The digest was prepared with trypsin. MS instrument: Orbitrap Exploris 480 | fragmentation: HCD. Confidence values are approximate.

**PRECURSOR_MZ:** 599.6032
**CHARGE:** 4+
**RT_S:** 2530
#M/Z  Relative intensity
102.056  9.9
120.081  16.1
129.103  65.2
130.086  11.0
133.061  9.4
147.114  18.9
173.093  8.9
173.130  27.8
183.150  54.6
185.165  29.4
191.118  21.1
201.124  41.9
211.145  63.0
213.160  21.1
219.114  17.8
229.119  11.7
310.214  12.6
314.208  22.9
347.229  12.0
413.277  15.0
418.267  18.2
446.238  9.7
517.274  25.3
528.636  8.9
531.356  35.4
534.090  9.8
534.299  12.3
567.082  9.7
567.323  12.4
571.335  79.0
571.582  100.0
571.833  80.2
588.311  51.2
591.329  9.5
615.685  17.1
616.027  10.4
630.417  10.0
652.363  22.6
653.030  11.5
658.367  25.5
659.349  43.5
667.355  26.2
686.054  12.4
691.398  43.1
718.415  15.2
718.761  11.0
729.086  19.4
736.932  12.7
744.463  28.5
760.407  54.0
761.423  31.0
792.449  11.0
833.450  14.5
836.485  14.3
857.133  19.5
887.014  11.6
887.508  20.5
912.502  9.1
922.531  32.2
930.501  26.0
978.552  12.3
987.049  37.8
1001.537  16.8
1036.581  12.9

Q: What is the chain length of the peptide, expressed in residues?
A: Residues: 22.

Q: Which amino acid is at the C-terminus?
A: K, lysine.

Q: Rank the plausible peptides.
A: LPLVEATAQEKETIKNVLASLK (confidence 0.99)

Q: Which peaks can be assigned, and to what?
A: [(102.056, "imm. E"), (129.103, "y1-H2O"), (130.086, "y1-NH3"), (147.114, "y1"), (183.150, "a2"), (201.124, "y4-NH3++"), (211.145, "b2"), (310.214, "int(PLV)"), (347.229, "y3"), (418.267, "y4"), (531.356, "y5"), (630.417, "y6"), (658.367, "y18+++"), (691.398, "y19+++"), (729.086, "y20+++"), (736.932, "y13++"), (744.463, "y7"), (761.423, "y21+++"), (792.449, "y14-NH3++"), (836.485, "y15++"), (887.014, "y16++"), (887.508, "y16++ M+1"), (922.531, "y17++"), (978.552, "y18-NH3++"), (987.049, "y18++"), (1036.581, "y19++")]